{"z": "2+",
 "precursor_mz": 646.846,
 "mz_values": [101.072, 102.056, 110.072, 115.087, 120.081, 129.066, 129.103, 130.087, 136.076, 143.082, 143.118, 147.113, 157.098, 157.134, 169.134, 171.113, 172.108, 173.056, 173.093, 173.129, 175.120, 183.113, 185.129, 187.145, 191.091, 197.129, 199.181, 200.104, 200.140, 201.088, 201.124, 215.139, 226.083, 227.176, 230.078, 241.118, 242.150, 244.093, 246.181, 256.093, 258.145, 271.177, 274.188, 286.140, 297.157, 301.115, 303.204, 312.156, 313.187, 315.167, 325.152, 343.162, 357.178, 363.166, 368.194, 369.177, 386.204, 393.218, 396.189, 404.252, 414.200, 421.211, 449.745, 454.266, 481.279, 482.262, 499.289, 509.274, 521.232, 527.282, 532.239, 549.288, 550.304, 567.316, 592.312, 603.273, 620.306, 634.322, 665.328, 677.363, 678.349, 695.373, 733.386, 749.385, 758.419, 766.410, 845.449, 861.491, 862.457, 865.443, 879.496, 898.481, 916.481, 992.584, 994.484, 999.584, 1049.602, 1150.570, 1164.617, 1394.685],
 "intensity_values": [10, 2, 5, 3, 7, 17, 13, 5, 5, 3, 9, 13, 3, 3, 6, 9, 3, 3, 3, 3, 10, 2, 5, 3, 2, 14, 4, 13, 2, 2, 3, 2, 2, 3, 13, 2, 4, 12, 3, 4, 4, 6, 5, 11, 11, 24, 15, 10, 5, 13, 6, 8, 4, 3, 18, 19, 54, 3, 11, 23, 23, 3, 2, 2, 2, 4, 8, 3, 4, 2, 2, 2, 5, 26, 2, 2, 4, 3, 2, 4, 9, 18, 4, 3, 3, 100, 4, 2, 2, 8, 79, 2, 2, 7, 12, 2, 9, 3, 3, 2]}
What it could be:
#1 AGDGLIAQYTGVK (confidence 99%)
Chemical formula: C57H93N15O19; Explained intensity: 70%; Backbone bonds with an ion: 11 of 12; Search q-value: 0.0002; Protein match: peptidylprolyl isomerase (fkbP1, A0ABY3Z9R2); Measured neutral mass: 1291.677 Da; Residues the ladder does not order: A1-G2
Assignments:
147.113,y_1
246.181,y_2
303.204,y_3
404.252,y_4
567.316,y_5
695.373,y_6
766.410,y_7
879.496,y_8
992.584,y_9
1049.602,y_10
129.066,b_2
244.093,b_3
301.115,b_4
414.200,b_5
527.282,b_6
129.103,y_1-H2O
130.087,y_1-NH3
677.363,y_6-H2O
678.349,y_6-NH3
749.385,y_7-NH3
861.491,y_8-H2O
226.083,b_3-H2O
396.189,b_5-H2O
509.274,b_6-H2O
101.072,a_2
386.204,a_5
499.289,a_6
143.118,internal GL-CO
157.098,internal GV
157.134,internal IA-CO
171.113,internal GL
172.108,internal AQ-CO
173.056,internal GD
185.129,internal IA
199.181,internal LI-CO
200.104,internal AQ
227.176,internal LI
230.078,internal GDG
258.145,internal TGV
286.140,internal DGL
313.187,internal IAQ
343.162,internal GDGL
363.166,internal AQY
421.211,internal YTGV
136.076,immonium Y

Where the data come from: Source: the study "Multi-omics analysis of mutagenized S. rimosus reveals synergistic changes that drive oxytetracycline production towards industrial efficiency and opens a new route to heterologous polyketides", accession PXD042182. The sample originates from Streptomyces rimosus subsp. rimosus. Cleaved with trypsin. Instrument: Q Exactive HF. Peaks come from MaxQuant's processed lists, in which most multiply charged fragments are given as 1+.